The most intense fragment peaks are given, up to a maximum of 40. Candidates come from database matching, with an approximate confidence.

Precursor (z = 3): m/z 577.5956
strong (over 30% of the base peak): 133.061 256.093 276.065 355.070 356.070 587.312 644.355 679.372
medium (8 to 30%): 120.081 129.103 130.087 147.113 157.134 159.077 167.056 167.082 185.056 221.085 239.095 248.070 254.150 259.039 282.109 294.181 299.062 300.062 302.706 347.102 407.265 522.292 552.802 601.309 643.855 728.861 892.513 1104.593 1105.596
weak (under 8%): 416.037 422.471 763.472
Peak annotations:
147.113 y1
294.181 y2
407.265 y3
522.292 y4
763.472 y6
892.513 y7
1104.593 y9
552.802 y9^2
276.065 b2
347.102 b3
129.103 y1-H2O
130.087 y1-NH3
587.312 y10-H3PO4^2
643.855 y11-H3PO4^2
679.372 y12-H3PO4^2
248.070 a2
120.081 immonium F
644.355 y11-H3PO4^2 iso1
1105.596 y9 iso1
Best hit: DC(cam)ALS(ph)PDELKDLFK - firm, 99%
Modified residues: carbamidomethylation on C2 and phosphorylation on S5
Molecular formula: C72H116N17O28PS
Theoretical neutral mass: 1729.7634 Da
Error: +0.9 ppm
Share of listed intensity explained: 44%
Cleavages seen: 9 of 13
Protein's organism: Homo sapiens
Stretches of unproven order: D1-C2, L4-S5, P6-D7, L9-K10

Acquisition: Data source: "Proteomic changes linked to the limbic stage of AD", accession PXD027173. Sample origin: Homo sapiens. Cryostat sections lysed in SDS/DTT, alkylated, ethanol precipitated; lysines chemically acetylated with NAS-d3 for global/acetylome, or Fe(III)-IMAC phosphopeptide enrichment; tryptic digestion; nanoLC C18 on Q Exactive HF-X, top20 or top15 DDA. Experimental condition: material: brain tissue, hippocampal formation; clinical group: Alzheimer's disease (Braak stage III-IV); extract: Fe(III)-IMAC phosphopeptide enrichment. Digestion of the proteins employed trypsin. Fragmentation type: HCD.